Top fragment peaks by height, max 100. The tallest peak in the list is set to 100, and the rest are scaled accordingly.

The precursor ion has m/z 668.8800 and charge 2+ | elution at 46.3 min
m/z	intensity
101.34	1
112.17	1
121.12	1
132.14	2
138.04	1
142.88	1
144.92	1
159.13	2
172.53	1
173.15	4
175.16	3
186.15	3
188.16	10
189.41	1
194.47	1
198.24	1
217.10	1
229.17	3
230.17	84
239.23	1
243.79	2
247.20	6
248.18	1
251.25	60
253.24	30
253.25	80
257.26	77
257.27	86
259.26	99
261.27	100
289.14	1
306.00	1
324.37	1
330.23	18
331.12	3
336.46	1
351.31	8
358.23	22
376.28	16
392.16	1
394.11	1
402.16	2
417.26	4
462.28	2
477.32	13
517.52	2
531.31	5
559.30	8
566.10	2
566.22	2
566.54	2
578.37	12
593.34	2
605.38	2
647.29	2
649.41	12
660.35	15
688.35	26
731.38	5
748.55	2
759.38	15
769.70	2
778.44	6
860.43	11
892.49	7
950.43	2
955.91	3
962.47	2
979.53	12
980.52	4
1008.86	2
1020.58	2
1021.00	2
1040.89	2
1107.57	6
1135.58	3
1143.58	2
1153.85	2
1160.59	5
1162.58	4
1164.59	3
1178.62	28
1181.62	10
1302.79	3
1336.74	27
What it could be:
- (tmt)-QSNEATTK(tmt) (0.99)
Calculated monoisotopic mass: 1335.7400 Da
Precursor mass error: +4.1 ppm
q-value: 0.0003
Measured neutral mass: 1335.745 Da
Peak identities:
376.28	y1
477.32	y2
578.37	y3
649.41	y4
778.44	y5
892.49	y6
979.53	y7
358.23	b1
559.30	b3
688.35	b4
759.38	b5
860.43	b6
330.23	a1
417.26	a2
531.31	a3
660.35	a4
731.38	a5
1336.74	parent
230.17	whole tag

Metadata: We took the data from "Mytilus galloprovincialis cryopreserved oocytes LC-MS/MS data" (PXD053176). The biological material was derived from Mytilus galloprovincialis. Recorded for this sample: material: oocytes; multiplexed conditions: seawater control, DMSO 1.5 M, ethylene glycol 1.5 M, each cryoprotectant with flash freezing or monitored slow freezing; fraction: 3. The proteins were cleaved with trypsin. Acquired on LTQ Orbitrap Elite.